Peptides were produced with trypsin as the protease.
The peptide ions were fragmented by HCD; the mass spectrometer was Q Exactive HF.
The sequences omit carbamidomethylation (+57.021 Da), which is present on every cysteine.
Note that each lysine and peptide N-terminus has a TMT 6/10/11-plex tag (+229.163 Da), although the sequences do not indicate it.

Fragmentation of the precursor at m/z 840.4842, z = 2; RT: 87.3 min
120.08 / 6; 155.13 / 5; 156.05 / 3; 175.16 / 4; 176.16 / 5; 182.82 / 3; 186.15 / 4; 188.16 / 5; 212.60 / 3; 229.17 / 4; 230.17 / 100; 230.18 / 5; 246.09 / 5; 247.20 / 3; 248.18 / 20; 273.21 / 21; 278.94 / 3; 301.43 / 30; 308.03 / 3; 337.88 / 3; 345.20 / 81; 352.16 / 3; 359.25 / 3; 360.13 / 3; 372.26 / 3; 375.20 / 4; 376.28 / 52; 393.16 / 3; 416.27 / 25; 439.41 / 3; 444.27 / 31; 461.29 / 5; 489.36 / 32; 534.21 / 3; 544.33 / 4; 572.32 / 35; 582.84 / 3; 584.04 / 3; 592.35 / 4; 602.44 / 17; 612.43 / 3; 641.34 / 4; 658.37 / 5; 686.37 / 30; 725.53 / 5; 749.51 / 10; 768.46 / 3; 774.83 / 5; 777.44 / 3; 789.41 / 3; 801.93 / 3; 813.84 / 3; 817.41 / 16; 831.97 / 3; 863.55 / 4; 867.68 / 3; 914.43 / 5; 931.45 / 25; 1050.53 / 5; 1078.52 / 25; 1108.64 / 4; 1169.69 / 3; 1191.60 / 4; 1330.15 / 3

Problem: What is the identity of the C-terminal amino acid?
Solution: It is lysine (K).

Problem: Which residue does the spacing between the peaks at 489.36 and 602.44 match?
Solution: They sit 113.08 apart, and that matches leucine or isoleucine (L/I) (residue mass 113.08).

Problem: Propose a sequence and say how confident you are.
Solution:
* DVQNMNFLLK (prob. 0.99)

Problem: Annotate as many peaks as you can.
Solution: 230.17 [tag ion]; 345.20 [b1]; 376.28 [y1]; 572.32 [b3]; 489.36 [y2]; 444.27 [b2]; 686.37 [b4]; 416.27 [a2]; 931.45 [b6]; 1078.52 [b7]; 602.44 [y3]; 817.41 [b5]; 749.51 [y4]; 120.08 [immonium F]; 246.09 [int. NM]; 914.43 [b6-NH3]; 658.37 [a4]; 1050.53 [a7]; 1108.64 [y7]; 375.20 [int. NFL]; 1191.60 [b8]; 863.55 [y5]; 544.33 [a3]; 360.13 [int. NMN]; 789.41 [a5]; 393.16 [int. MNF]; 359.25 [y1-NH3]; 831.97 [prec-NH3^2+]

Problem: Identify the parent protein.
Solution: Kinectin (Ktn1, Q61595), residues 642 to 651.

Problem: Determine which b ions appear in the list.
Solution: b1, b2, b3, b4, b5, b6, b7 and b8.

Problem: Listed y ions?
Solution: y1, y2, y3, y4, y5 and y7.